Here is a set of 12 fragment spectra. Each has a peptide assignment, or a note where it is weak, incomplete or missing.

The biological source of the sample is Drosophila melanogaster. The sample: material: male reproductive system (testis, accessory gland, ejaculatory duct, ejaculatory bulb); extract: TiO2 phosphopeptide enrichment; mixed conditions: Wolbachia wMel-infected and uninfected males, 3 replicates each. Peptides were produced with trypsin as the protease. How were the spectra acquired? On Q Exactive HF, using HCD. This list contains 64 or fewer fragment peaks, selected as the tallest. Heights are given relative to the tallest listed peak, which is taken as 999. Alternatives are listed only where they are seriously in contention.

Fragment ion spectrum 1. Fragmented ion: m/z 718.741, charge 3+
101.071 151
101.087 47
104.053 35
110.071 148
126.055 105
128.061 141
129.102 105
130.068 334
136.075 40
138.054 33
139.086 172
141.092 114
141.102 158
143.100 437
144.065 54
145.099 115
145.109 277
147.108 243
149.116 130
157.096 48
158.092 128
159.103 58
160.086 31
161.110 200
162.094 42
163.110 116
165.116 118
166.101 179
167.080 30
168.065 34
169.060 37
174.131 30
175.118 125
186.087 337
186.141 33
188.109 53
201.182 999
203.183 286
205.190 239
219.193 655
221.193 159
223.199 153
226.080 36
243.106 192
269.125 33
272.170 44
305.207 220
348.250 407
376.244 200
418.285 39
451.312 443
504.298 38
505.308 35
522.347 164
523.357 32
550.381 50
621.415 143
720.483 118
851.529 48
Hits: {"(itraq8)-AQS(ph)K(itraq8)EAMAVVK(itraq8)": "highly likely, 90%"}
Calculated mass: 2153.2048 Da; Species: Drosophila melanogaster
Explained peaks:
101.071	immonium Q
104.053	immonium M
305.207	intact tag
348.250	a1
376.244	b1
451.312	y1
504.298	b2
550.381	y2
720.483	y4
851.529	y5

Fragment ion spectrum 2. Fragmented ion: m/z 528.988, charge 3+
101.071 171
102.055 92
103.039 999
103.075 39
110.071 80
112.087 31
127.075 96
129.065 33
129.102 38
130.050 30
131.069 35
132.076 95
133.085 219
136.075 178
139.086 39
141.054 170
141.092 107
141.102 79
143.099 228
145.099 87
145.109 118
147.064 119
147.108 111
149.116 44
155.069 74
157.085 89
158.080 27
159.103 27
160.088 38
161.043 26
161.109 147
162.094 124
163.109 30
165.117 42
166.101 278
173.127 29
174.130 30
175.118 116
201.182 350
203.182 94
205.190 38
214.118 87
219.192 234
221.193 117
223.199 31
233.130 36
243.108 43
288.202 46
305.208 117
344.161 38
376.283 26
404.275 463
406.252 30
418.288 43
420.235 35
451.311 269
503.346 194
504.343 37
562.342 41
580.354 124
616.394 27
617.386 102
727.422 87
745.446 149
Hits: {"(itraq8)-VVNQLFEK(itraq8)": "almost certain, 99%"}
Calculated mass: 1583.9497 Da; Species: Drosophila melanogaster
Explained peaks:
101.071	immonium Q
102.055	immonium E
305.208	intact tag
376.283	a1
404.275	b1
451.311	y1
503.346	b2
562.342	y2-H2O
580.354	y2
617.386	b3
727.422	y3
745.446	b4

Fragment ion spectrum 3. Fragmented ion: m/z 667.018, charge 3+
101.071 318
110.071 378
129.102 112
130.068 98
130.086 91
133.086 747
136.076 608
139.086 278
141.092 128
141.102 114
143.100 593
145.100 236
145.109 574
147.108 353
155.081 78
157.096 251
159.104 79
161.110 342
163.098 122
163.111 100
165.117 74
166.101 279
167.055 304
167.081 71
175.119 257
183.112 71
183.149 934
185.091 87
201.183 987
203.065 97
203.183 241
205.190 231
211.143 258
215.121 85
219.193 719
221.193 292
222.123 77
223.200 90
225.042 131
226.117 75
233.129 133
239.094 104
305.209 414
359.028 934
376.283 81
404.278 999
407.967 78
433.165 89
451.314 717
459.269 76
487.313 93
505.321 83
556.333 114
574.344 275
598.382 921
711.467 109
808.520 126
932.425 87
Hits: {"(itraq8)-VTS(ph)PYGDSPIFK(itraq8)": "more likely than not, 80%", "(itraq8)-VTSPY(ph)GDSPIFK(itraq8)": "less likely, 10%", "(itraq8)-VTSPYGDS(ph)PIFK(itraq8)": "less likely, 5%"}
Species: Drosophila melanogaster
Explained peaks for the leading candidate:
136.076	immonium Y
305.209	intact tag
376.283	a1
404.278	b1
433.165	int. PYGD
451.314	y1
487.313	b2-H2O
505.321	b2
574.344	b3-H3PO4
598.382	y2
711.467	y3
808.520	y4
932.425	b5

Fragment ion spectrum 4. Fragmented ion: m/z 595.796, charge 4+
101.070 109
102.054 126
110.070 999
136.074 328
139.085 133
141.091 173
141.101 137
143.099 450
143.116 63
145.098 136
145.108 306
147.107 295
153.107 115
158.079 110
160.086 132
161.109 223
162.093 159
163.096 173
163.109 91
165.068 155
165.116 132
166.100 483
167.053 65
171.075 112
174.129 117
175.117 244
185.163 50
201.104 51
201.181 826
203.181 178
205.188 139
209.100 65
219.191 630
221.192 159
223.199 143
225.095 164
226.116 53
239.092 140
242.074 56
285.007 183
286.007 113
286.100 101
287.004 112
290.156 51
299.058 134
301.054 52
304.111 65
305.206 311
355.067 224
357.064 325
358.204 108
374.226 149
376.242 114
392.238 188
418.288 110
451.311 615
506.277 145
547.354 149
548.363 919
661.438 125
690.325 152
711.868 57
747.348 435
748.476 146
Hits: {"(itraq8)-SNS(ph)DGLSTDYAHSLPK(itraq8)": "highly likely, 90%"}
Calculated mass: 2379.1569 Da
Explained peaks:
110.070	immonium H
136.074	immonium Y
286.100	int. STD-H2O
304.111	int. STD
305.206	intact tag
392.238	b1
451.311	y1
506.277	b2
548.363	y2
661.438	y3
690.325	b4-H3PO4
711.868	y10 2+
747.348	b5-H3PO4
748.476	y4

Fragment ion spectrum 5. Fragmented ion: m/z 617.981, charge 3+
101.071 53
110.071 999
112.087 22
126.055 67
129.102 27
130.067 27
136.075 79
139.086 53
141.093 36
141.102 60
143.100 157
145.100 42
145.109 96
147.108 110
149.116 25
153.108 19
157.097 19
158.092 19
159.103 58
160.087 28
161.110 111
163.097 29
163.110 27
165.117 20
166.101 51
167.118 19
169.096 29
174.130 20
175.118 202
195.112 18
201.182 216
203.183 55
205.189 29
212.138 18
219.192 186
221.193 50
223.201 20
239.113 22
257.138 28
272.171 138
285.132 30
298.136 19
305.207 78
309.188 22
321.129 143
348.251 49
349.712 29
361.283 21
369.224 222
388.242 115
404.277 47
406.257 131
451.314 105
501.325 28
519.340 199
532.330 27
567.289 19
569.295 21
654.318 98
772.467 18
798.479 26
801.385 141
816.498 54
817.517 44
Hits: {"(itraq8)-TIVPTHFSES(ph)PPR": "highly likely, 85%", "(itraq8)-TIVPTHFS(ph)ESPPR": "less likely, 10%"}
Calculated mass: 1850.9235 Da
Explained peaks for the leading candidate:
110.071	immonium H
112.087	immonium R-NH3
158.092	y1-NH3
167.118	int. PP-CO
175.118	y1
195.112	int. PP
239.113	int. TH
257.138	int. HF-CO
272.171	y2
285.132	int. HF
369.224	y3
406.257	b1
501.325	b2-H2O
519.340	b2
567.289	y5-H3PO4
654.318	y6-H3PO4
801.385	y7-H3PO4
816.498	b5

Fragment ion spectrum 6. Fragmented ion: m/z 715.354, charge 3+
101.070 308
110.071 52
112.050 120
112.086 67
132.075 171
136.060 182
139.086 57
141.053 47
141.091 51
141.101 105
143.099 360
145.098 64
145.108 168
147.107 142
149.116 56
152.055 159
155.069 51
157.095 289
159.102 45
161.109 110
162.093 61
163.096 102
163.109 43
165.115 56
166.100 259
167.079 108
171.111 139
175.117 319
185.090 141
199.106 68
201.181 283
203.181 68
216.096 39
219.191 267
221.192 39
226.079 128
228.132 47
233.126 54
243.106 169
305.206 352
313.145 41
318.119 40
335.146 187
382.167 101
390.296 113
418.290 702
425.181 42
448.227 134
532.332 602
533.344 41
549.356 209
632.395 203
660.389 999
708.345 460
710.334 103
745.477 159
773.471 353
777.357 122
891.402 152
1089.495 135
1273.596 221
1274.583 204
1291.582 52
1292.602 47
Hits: {"(itraq8)-LNQLPSPTNS(ph)PYLC(cam)R": "almost certain, 98%"}
Calculated mass: 2143.0440 Da; Species: Drosophila melanogaster
Explained peaks:
101.070	immonium Q
112.086	immonium R-NH3
157.095	int. PS-CO
167.079	int. PS-H2O
171.111	int. PT-CO
175.117	y1
185.090	int. PS
199.106	int. PT
216.096	int. TN
243.106	int. NQ
305.206	intact tag
313.145	int. PTN
318.119	y2-NH3
335.146	y2
390.296	a1
418.290	b1
448.227	y3
532.332	b2
632.395	a3
660.389	b3
708.345	y5
745.477	a4
773.471	b4
777.357	y6-H3PO4
891.402	y7-H3PO4
1089.495	y9-H3PO4

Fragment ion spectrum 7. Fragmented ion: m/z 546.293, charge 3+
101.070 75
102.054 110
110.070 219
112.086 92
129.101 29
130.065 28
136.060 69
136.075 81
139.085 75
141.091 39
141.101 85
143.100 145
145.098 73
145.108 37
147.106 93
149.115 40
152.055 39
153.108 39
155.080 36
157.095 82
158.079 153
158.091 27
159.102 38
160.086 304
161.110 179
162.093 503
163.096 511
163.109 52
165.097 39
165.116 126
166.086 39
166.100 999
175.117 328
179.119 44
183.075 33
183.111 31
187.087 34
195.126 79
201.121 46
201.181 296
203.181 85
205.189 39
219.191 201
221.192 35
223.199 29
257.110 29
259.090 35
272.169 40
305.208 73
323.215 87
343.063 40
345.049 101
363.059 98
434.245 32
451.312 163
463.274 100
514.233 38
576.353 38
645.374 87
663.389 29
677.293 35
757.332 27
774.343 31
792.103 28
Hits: {"(itraq8)-GTLSLSPYHSDR": "highly likely, 90%"}
Calculated mass: 1635.8523 Da; Species: Drosophila melanogaster
Explained peaks:
110.070	immonium H
112.086	immonium R-NH3
136.075	immonium Y
158.091	y1-NH3
175.117	y1
305.208	intact tag
463.274	b2
514.233	y4
576.353	b3
645.374	b4-H2O
663.389	b4
677.293	y5
774.343	y6

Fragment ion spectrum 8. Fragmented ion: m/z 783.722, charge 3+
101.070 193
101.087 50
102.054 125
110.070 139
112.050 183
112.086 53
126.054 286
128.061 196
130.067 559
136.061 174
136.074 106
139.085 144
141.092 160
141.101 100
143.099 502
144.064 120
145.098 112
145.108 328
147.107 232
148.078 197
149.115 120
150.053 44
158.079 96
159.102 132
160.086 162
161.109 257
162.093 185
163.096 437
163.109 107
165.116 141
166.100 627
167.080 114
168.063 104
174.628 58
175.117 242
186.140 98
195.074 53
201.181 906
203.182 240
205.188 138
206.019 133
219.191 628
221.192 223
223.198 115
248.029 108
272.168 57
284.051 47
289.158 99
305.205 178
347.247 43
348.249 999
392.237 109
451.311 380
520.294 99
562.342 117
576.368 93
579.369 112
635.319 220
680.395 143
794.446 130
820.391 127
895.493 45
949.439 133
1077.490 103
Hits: {"(itraq8)-SGADGQEQLS(ph)PTSQQK(itraq8)": "highly likely, 85%", "anything else": "less likely, 15%"}
Calculated mass: 2348.1471 Da; Species: Drosophila melanogaster
Explained peaks:
101.070	immonium Q
102.054	immonium E
305.205	intact tag
392.237	b1
451.311	y1
520.294	b3
562.342	y2-NH3
579.369	y2
635.319	b4
794.446	y4
820.391	y11-H2O 2+
895.493	y5
949.439	b7
1077.490	b8

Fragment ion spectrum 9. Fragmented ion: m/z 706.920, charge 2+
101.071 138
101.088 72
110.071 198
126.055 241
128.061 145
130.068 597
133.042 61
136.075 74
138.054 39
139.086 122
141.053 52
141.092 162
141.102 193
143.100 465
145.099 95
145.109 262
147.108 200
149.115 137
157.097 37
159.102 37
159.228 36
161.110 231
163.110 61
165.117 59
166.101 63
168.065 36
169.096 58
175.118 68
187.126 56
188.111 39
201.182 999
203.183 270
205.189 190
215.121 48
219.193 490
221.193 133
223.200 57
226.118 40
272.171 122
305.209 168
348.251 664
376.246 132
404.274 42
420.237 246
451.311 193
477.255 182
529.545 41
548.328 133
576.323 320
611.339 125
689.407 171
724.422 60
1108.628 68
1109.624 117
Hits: {"(itraq8)-DGVILC(cam)K(itraq8)": "highly likely, 90%", "(itraq8)-DGVLLC(cam)K(itraq8)": "less likely, 5%"}
Calculated mass: 1411.8318 Da; Species: Drosophila melanogaster
Explained peaks for the leading candidate:
133.042	immonium C(cam)
305.209	intact tag
420.237	b1
451.311	y1
477.255	b2
548.328	a3
576.323	b3
611.339	y2
689.407	b4
724.422	y3

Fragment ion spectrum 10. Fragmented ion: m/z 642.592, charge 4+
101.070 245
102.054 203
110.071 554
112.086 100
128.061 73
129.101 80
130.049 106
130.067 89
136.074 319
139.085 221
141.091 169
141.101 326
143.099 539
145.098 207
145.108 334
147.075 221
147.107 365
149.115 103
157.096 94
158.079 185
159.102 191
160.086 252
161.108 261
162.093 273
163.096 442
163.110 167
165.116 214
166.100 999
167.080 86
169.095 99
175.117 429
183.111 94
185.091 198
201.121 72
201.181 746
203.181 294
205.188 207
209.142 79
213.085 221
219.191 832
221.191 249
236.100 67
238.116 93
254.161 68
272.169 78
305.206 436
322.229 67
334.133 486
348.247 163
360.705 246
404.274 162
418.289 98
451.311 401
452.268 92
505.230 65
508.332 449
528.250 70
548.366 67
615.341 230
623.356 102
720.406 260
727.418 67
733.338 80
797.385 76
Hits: {"(itraq8)-FSEEK(itraq8)PSS(ph)PAVPDGK(itraq8)": "more likely than not, 70%", "(itraq8)-FSEEK(itraq8)PS(ph)SPAVPDGK(itraq8)": "less likely, 20%"}
Explained peaks for the leading candidate:
102.054	immonium E
305.206	intact tag
360.705	y4 2+
451.311	y1
508.332	y2
615.341	b5 2+
623.356	y3
720.406	y4
797.385	b4

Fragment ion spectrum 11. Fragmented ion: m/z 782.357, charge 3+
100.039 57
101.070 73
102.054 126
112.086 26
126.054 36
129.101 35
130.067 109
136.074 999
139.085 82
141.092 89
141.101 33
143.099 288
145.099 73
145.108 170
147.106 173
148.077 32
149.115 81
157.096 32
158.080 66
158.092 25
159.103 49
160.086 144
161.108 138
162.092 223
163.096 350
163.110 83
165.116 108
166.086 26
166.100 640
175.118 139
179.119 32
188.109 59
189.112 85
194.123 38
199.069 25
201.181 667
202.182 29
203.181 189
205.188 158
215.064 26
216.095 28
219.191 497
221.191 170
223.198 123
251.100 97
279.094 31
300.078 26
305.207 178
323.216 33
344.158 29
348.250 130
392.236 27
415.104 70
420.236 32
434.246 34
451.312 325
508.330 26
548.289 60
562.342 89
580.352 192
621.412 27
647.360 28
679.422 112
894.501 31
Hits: {"(ac)-GDY(ph)DSDDEK(itraq8)SQVEK(itraq8)": "about even, 50%", "(ac)-GDYDS(ph)DDEK(itraq8)SQVEK(itraq8)": "less likely, 30%", "(ac)-GDYDSDDEK(itraq8)S(ph)QVEK(itraq8)": "less likely, 10%"}
Species: Drosophila melanogaster
Explained peaks for the leading candidate:
100.039	b1
101.070	immonium Q
102.054	immonium E
136.074	immonium Y
215.064	b2
305.207	intact tag
451.312	y1
562.342	y2-H2O
580.352	y2
679.422	y3
894.501	y5

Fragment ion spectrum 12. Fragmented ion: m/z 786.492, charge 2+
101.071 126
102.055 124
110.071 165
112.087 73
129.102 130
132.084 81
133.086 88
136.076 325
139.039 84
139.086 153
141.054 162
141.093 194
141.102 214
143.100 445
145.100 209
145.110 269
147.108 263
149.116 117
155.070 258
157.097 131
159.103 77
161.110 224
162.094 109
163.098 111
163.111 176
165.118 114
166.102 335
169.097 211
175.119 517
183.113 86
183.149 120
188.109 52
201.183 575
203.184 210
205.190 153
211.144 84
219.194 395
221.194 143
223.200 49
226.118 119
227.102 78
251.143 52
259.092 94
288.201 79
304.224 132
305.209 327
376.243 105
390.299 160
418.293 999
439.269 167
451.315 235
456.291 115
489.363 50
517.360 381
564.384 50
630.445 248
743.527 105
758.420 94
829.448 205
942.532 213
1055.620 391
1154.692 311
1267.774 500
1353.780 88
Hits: {"(itraq8)-LVLIASNTPALR": "almost certain, 99%"}
Calculated mass: 1570.9713 Da
Explained peaks:
112.087	immonium R-NH3
175.119	y1
288.201	y2
305.209	intact tag
390.299	a1
418.293	b1
439.269	y4-NH3
456.291	y4
489.363	a2
517.360	b2
630.445	b3
743.527	b4
758.420	y7
829.448	y8
942.532	y9
1055.620	y10
1154.692	y11
1267.774	b10-NH3